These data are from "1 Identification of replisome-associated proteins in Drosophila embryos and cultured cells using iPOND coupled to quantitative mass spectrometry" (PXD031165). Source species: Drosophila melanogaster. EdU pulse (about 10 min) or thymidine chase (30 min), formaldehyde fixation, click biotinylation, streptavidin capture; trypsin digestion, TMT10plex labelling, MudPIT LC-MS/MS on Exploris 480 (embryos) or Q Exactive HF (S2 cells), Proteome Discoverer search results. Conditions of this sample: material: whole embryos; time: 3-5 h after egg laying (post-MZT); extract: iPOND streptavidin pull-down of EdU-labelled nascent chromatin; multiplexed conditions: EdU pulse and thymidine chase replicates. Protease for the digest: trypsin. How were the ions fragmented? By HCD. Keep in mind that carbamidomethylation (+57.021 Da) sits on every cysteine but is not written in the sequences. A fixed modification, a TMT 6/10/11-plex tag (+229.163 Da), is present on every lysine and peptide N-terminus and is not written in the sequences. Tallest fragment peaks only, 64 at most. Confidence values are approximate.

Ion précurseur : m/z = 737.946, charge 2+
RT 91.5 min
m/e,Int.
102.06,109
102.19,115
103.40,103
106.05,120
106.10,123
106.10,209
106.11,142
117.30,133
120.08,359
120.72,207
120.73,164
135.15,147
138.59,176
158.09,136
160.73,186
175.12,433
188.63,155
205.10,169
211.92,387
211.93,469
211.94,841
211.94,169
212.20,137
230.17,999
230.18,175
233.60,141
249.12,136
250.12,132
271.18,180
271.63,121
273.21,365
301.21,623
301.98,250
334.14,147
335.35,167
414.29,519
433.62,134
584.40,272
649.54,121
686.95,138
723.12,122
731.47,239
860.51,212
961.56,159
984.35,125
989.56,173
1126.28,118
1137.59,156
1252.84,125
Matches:
- ALIGFEEVVLR (confidence 99%)
Modified residues: only the fixed ones
Elemental formula: C66[13C]4H116N15[15N]O18
Explained intensity: 44%
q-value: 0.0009
Precursor neutral mass: 1473.877 Da
Residues the ladder does not order: I3-G4, V8-L10
Fragment annotation: E immonium = 102.06 | F immonium = 120.08 | y1-NH3 = 158.09 | y1 = 175.12 | tag ion = 230.17 | y2-NH3 = 271.18 | a1 = 273.21 | b1 = 301.21 | int GFE = 334.14 | b2 = 414.29 | b4 = 584.40 | b5 = 731.47 | b6 = 860.51 | a7 = 961.56 | b7 = 989.56